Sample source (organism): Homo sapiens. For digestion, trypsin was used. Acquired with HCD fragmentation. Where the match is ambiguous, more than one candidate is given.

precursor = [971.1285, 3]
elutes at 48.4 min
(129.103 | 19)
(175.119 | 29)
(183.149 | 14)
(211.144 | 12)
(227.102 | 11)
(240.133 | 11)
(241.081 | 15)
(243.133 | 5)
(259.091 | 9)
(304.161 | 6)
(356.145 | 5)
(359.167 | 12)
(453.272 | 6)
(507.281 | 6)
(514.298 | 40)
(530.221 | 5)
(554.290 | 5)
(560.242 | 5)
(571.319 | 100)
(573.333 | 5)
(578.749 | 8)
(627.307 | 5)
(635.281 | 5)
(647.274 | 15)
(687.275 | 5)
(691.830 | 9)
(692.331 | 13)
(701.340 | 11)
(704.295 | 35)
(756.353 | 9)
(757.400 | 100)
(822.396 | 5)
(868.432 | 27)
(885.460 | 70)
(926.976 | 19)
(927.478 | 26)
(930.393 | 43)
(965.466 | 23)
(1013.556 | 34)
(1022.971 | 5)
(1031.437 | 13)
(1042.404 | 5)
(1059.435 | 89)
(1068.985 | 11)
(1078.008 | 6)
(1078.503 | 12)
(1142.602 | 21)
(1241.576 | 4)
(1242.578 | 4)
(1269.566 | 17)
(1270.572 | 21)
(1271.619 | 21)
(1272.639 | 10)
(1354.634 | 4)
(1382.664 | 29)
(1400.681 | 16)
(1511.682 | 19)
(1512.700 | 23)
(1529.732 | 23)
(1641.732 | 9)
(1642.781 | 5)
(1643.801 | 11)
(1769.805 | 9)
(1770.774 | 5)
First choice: SRDSNSGPEEPLLEEEEKQWGPLER, 0.99
Modifications: none
Formula: C123H191N35O47
Order taken from the database: S1-D3, S4-N5, P8-E9, P22-L23
Matched peaks: 175.12 -> y1, 304.16 -> y2, 514.30 -> y4, 571.32 -> y5, 757.40 -> y6, 885.46 -> y7, 1013.56 -> y8, 507.28 -> y8(2+), 1142.60 -> y9, 1400.68 -> y11, 1529.73 -> y12, 926.98 -> y15(2+), 359.17 -> b3, 560.24 -> b5, 647.27 -> b6, 704.30 -> b7, 930.39 -> b9, 1059.44 -> b10, 530.22 -> b10(2+), 578.75 -> b11(2+), 1269.57 -> b12, 1382.66 -> b13, 691.83 -> b13(2+), 1511.68 -> b14, 756.35 -> b14(2+), 554.29 -> y5-17, 868.43 -> y7-17, 692.33 -> y11-17(2+), 1512.70 -> y12-17, 687.28 -> b7-17, 1042.40 -> b10-17, 1068.99 -> b19-18(2+), 1031.44 -> a10, 1241.58 -> a12, 183.15 -> internal PL-28, 211.14 -> internal PL, 227.10 -> internal PE, 241.08 -> internal EE-18, 243.13 -> internal LE, 259.09 -> internal EE, 356.15 -> internal PEE, 453.27 -> internal EPLL, 927.48 -> y15(2+) iso1, 1242.58 -> a12 iso1, 1270.57 -> b12 iso1